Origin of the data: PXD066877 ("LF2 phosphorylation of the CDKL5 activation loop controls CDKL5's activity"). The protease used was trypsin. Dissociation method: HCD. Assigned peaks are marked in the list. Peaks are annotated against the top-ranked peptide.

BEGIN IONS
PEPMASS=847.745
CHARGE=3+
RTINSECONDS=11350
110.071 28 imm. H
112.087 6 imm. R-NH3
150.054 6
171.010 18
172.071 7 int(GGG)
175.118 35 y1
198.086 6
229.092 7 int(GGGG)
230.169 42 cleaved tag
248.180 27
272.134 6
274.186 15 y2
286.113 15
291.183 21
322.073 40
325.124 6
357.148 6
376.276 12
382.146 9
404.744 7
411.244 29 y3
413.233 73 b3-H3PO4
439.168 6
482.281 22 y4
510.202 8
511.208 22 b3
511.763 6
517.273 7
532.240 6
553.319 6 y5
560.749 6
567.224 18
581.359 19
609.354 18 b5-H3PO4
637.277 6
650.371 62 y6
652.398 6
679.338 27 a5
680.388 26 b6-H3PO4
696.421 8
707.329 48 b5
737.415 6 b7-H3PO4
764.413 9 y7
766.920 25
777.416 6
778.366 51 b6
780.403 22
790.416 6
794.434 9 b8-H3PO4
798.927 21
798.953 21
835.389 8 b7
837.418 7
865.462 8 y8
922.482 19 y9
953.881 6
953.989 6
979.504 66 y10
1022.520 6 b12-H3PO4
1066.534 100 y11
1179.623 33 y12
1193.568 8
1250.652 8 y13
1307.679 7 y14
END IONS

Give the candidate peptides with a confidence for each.
(+229.16)-GGS(+79.97)PVAGGGGGGGGGALSGGTNPAAHVR, probability 99%

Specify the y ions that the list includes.
y1, y2, y3, y4, y5, y6, y7, y8, y9, y10, y11, y12, y13 and y14.